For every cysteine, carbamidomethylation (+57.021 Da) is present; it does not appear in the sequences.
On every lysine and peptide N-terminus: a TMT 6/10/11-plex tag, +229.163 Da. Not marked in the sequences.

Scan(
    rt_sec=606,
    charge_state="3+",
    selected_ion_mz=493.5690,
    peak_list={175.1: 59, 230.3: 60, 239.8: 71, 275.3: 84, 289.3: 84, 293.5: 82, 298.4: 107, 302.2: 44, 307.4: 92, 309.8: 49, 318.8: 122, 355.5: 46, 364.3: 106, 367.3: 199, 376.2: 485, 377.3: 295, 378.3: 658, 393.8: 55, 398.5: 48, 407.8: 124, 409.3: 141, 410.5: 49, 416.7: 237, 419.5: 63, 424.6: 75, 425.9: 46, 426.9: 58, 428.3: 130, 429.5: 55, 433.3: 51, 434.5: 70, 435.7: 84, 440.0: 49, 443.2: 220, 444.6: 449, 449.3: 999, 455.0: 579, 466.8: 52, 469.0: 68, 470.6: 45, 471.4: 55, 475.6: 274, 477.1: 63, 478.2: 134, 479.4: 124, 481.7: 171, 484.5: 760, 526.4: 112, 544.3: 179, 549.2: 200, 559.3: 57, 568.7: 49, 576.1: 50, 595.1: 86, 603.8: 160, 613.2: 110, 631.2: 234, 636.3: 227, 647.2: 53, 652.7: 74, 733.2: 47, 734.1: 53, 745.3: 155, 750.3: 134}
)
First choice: LNSSNSAS[+79.9663]PHR
Match probability: 0.99
Mods: phosphorylation on S8
Theoretical neutral mass: 1477.6878 Da
Error: -1.7 ppm
Backbone bonds with an ion: 8 of 10
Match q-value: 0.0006
Species: Homo sapiens
Order not shown by the fragments: N2-S3, P9-H10
Marked peaks: 416.7 (b6(2+)), 631.2 (b4), 636.3 (y6-H3PO4), 443.2 (b7-H2O(2+)), 549.2 (y5-H3PO4), 544.3 (b3), 603.8 (b10-H3PO4(2+)), 745.3 (b5), 409.3 (y3), 750.3 (y7-H3PO4), 478.2 (y4-H3PO4), 407.8 (b6-H2O(2+)), 318.8 (y6-H3PO4(2+)), 364.3 (b5-H2O(2+)), 275.3 (y5-H3PO4(2+)), 424.6 (y7(2+)), 652.7 (b10(2+)), 175.1 (y1), 647.2 (y5), 734.1 (y6), 576.1 (y4), 568.7 (y10(2+))

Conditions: Origin (species): Homo sapiens. Conditions of this sample: strain: HEK293T; material: cells; extract: phosphopeptide enrichment (Fe-NTA); fraction: 1. Digestion protease: trypsin. Instrument: Orbitrap Fusion Lumos, CID. Fragment tolerance: 0.5 m/z.